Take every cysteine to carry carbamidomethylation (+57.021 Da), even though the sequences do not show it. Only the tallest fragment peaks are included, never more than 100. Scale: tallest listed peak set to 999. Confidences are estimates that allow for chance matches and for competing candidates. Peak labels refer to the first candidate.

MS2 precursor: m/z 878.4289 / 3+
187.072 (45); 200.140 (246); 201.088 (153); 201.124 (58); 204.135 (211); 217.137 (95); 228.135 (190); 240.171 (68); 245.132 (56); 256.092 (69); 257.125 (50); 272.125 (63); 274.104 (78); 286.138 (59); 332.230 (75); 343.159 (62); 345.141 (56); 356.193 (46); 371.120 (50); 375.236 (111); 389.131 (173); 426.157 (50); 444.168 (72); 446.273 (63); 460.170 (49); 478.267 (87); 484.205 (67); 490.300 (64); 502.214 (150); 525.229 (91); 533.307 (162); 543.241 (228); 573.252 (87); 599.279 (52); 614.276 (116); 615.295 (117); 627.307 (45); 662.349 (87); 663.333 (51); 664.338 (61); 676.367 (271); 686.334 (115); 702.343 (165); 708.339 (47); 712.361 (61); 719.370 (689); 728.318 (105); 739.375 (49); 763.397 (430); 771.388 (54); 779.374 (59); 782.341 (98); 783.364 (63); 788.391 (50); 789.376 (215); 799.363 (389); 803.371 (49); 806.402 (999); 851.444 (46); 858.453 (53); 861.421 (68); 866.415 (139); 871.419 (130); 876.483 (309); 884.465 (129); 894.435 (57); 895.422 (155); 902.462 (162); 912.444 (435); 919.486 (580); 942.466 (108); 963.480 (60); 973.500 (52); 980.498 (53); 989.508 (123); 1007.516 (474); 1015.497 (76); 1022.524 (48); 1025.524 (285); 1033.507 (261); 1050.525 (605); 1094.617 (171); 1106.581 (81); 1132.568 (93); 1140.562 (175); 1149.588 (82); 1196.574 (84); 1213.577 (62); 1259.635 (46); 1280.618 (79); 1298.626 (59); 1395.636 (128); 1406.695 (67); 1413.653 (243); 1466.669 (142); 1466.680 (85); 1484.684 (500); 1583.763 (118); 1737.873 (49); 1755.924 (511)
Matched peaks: 187.072 is internal DA, 201.088 is b2, 201.124 is internal LS, 204.135 is y2, 217.137 is internal ML-CO, 245.132 is internal ML, 256.092 is internal DGT-H2O, 257.125 is internal ANA, 272.125 is b3, 274.104 is internal DGT, 286.138 is internal DVA, 343.159 is internal AGDV, 345.141 is internal GTDA, 356.193 is internal VANA, 375.236 is y3, 389.131 is internal DGTD, 426.157 is b5-H2O, 444.168 is b5, 446.273 is y4, 525.229 is b6-H2O, 533.307 is y5, 543.241 is b6, 614.276 is b7, 662.349 is y6, 702.343 is y7-NH3, 719.370 is y7, 728.318 is b8, 782.341 is b9-NH3, 788.391 is y8-H2O, 789.376 is y8-NH3, 799.363 is b9, 806.402 is y8, 861.421 is y17 2+, 894.435 is b10-H2O, 895.422 is b10-NH3, 902.462 is y9-NH3, 912.444 is b10, 919.486 is y9, 1007.516 is b11-H2O, 1025.524 is b11, 1033.507 is y10-NH3, 1050.525 is y10, 1132.568 is y11-NH3, 1140.562 is b12, 1149.588 is y11, 1280.618 is b14-H2O, 1298.626 is b14, 1395.636 is b15-H2O, 1413.653 is b15, 1466.680 is b16-H2O, 1484.684 is b16, 1583.763 is b17
Match: AEAGDVANAILDGTDAVMLSGESAK(carb)GK
ID confidence: probable, 90%
Modifications: carbamylation on K25 | Molecular formula: C108H181N31O43S | Calculated monoisotopic mass: 2632.2650 Da | Intensity explained: 65% | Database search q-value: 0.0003

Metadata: Species sampled: Enterobacter cloacae. Sample conditions: strain: ATCC 23355; material: cell lysate; extract: streptavidin enrichment of click-labelled proteins. Protease for the digest: trypsin. The experiment used Q Exactive Plus as its mass spectrometer. Charge deconvolution was applied to those fragments whose charge was readable.